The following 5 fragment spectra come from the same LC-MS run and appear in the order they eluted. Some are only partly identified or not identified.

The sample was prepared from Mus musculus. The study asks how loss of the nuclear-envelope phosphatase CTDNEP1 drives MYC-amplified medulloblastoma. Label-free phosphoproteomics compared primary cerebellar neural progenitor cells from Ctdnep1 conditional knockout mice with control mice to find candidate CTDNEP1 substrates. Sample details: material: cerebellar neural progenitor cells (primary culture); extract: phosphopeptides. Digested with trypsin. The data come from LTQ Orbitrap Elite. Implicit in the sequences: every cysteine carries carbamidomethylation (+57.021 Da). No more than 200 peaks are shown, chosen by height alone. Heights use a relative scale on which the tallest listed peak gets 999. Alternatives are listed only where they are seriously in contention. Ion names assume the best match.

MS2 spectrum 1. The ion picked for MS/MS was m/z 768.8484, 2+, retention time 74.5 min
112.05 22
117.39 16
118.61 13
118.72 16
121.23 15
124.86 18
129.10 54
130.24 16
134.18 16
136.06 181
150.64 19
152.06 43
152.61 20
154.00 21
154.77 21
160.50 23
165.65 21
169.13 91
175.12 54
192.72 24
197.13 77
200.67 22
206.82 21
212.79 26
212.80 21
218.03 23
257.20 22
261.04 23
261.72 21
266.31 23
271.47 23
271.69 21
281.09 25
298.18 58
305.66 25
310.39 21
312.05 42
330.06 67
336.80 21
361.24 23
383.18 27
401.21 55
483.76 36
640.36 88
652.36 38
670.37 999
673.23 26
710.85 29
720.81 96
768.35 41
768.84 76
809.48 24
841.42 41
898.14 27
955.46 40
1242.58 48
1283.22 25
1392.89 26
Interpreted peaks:
169.13  a2
175.12  y1
197.13  b2
298.18  b3
401.21  y3
768.84  prec^2+
841.42  y8-H3PO4
955.46  y9-H3PO4
1242.58  y11-H3PO4
Leading candidate: PVTWNS[Phospho]AAQTPER
Estimated probability: 80%
Lower-ranked matches: PVTWNSAAQT[Phospho]PER [15%]
Same sequence; the site is what is uncertain.
Measured neutral mass: 1535.682 Da

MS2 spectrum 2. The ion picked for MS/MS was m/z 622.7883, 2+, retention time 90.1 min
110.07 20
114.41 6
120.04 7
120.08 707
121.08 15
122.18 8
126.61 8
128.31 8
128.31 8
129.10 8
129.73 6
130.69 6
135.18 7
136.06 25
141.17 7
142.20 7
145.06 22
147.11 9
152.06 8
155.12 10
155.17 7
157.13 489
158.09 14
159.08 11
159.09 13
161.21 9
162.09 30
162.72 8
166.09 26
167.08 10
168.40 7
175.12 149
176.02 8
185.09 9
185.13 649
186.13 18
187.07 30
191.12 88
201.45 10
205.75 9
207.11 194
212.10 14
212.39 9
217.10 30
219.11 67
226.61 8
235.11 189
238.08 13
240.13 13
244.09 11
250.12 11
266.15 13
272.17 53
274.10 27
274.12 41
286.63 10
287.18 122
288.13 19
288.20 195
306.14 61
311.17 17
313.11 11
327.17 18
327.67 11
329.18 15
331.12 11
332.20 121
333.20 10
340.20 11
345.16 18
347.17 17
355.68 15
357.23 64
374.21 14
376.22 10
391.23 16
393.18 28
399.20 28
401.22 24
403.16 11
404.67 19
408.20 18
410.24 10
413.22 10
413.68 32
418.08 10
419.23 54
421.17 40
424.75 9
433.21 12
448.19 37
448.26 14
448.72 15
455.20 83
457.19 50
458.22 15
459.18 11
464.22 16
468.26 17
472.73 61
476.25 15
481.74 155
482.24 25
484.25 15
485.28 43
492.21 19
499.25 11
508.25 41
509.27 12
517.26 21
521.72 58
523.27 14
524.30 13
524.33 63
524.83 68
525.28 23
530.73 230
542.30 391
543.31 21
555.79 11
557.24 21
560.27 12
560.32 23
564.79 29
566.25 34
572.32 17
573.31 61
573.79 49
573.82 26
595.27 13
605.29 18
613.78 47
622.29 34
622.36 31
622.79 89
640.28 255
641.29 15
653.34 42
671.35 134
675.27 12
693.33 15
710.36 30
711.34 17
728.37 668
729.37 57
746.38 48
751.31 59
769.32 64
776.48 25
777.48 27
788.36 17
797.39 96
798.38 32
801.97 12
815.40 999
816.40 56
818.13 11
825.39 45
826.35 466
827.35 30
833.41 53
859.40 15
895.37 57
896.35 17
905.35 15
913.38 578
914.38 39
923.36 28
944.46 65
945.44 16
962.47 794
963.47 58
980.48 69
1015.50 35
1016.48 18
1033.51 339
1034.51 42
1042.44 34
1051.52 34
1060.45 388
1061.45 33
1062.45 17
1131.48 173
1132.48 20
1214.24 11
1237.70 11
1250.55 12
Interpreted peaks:
120.08  imm F
121.08  imm F isotope
145.06  int(SG)
157.13  a2
158.09  y1-NH3
159.08  int(GE-CO)
175.12  y1
185.13  b2
186.13  b2 isotope
187.07  int(GE)
191.12  int(AF-CO)
207.11  int(FS-CO)
217.10  int(FS-H2O)
219.11  int(AF)
235.11  int(FS)
244.09  int(GEG)
274.10  int(SGE)
288.13  int(AFS-H2O)
288.20  y2
306.14  int(AFS)
331.12  int(SGEG)
332.20  b3
333.20  b3 isotope
357.23  y3-H3PO4
391.23  a4
401.22  b4-H2O
404.67  y7-H2O^2+
408.20  y8-H3PO4^2+
413.68  y7^2+
419.23  b4
421.17  int(FSGE)
448.19  y8-H2O^2+
448.26  a5
455.20  y3
457.19  y8^2+
476.25  b5
481.74  y9-H3PO4^2+
482.24  y9-H3PO4^2+ isotope
485.28  y4-H3PO4
517.26  y10-H3PO4^2+
521.72  y9-H2O^2+
530.73  y9^2+
542.30  y5-H3PO4
543.31  y5-H3PO4 isotope
557.24  y10-H2O^2+
566.25  y10^2+
573.79  prec-H3PO4^2+
605.29  b6
613.78  prec-H2O^2+
622.79  prec^2+
640.28  y5
641.29  y5 isotope
671.35  y6-H3PO4
728.37  y7-H3PO4
729.37  y7-H3PO4 isotope
751.31  y6-H2O
769.32  y6
815.40  y8-H3PO4
816.40  y8-H3PO4 isotope
826.35  y7
827.35  y7 isotope
859.40  b9-H3PO4
895.37  y8-H2O
896.35  y8-NH3
913.38  y8
914.38  y8 isotope
962.47  y9-H3PO4
963.47  y9-H3PO4 isotope
1033.51  y10-H3PO4
1034.51  y10-H3PO4 isotope
1042.44  y9-H2O
1060.45  y9
1061.45  y9 isotope
1062.45  y9 2nd isotope
1131.48  y10
1132.48  y10 isotope
Leading candidate: IAFSGEGQS[Phospho]LR
Estimated probability: 99%
Lower-ranked matches: n/a
Molecular formula: C50H82N15O20P
Theoretical neutral mass: 1243.5598 Da
Error: +1.8 ppm
Bond coverage: 9 of 10
Measured neutral mass: 1243.562 Da

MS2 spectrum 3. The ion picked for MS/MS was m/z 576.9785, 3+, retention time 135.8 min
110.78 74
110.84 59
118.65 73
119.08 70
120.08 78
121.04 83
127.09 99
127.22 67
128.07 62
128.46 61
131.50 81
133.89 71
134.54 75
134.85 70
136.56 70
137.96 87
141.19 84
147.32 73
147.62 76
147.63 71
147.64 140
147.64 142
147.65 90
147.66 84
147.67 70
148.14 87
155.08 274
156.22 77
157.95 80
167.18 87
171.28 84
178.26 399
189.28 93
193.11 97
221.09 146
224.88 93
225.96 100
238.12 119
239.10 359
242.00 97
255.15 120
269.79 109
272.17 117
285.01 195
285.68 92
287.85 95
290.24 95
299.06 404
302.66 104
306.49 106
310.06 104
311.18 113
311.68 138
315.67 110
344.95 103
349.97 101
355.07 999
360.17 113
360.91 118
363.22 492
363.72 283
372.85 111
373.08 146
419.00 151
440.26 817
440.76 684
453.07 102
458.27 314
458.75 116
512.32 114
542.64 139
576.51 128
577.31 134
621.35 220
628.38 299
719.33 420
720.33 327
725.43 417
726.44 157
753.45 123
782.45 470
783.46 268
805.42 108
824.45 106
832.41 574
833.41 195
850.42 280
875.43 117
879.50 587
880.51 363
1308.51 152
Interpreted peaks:
127.09  b2-NH3^2+
255.15  y2-NH3
272.17  y2
360.17  b6-H2O^2+
363.22  y7^2+
363.72  y7^2+ isotope
440.26  y9^2+
440.76  y9^2+ isotope
458.27  y4
628.38  y6
719.33  b6-H2O
720.33  b6-H2O isotope
725.43  y7
726.44  y7 isotope
782.45  y8
783.46  y8 isotope
832.41  b7-H2O
833.41  b7-H2O isotope
850.42  b7
879.50  y9
880.51  y9 isotope
Leading candidate: RLS[Phospho]NVSLPGPGLSVPR
Estimated probability: 80%
Lower-ranked matches: RLSNVS[Phospho]LPGPGLSVPR [5%]
Same sequence; the site is what is uncertain.
Measured neutral mass: 1727.914 Da

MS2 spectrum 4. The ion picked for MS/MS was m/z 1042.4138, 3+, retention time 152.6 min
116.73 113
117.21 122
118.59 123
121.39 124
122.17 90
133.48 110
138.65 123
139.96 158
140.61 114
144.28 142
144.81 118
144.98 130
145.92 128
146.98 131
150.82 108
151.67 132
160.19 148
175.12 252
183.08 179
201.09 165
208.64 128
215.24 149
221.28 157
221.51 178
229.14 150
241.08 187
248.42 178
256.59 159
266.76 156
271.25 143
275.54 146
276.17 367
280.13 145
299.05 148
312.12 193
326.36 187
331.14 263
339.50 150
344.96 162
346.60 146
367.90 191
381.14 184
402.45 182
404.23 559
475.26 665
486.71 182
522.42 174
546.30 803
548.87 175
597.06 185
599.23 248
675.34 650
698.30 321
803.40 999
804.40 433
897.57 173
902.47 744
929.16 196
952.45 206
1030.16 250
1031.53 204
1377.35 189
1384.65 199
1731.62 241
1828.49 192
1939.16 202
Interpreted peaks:
175.12  y1
183.08  b2-H2O
201.09  b2
276.17  y2
312.12  b3-H2O
331.14  int(AVC)
404.23  y3
475.26  y4
546.30  y5
599.23  b6-H3PO4
675.34  y6
698.30  b7-H3PO4
803.40  y7
804.40  y7 isotope
902.47  y8
Leading candidate: EAEES[Phospho]AVCAVEDMECSDTQVQEAAQTR isolated at M+2
Estimated probability: 35%
Lower-ranked matches: EAEES[Phospho]AVCAVEDMECSDTQ[Deamidated]VQEAAQTR isolated at M+1 [25%]; EAEESAVCAVEDMECS[Phospho]DTQVQEAAQTR isolated at M+2 [20%]; EAEESAVCAVEDMECSDT[Phospho]QVQEAAQTR isolated at M+2 [10%]
Measured neutral mass: 3124.220 Da (M+2 peak)

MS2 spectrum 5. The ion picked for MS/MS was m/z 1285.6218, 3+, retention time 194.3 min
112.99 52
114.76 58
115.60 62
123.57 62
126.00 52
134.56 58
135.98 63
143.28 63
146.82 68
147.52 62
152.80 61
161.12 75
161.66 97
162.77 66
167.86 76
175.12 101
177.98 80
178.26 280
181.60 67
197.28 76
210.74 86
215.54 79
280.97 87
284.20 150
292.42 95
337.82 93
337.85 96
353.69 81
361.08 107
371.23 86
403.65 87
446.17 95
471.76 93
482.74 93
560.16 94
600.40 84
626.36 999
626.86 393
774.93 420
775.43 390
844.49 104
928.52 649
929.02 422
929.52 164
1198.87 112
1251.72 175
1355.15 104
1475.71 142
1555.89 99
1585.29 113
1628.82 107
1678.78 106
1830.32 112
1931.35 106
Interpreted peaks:
175.12  y1
284.20  b3
371.23  b4
626.36  y12^2+
626.86  y12^2+ isotope
774.93  y15^2+
775.43  y15^2+ isotope
844.49  y8
928.52  y18^2+
929.02  y18^2+ isotope
929.52  y18^2+ 2nd isotope
1251.72  y12
1355.15  y26^2+
1475.71  y29^2+
1678.78  y33^2+
Leading candidate: GLLSQN[Deamidated]GSFGPSPVS[Phospho]GGECSPPLPAEPPGRPLSATLSR
Estimated probability: 85%
Lower-ranked matches: n/a
Molecular formula: C163H261N46O58PS
Theoretical neutral mass: 3853.8346 Da
Error: +2.3 ppm
Bond coverage: 10 of 37
Measured neutral mass: 3853.844 Da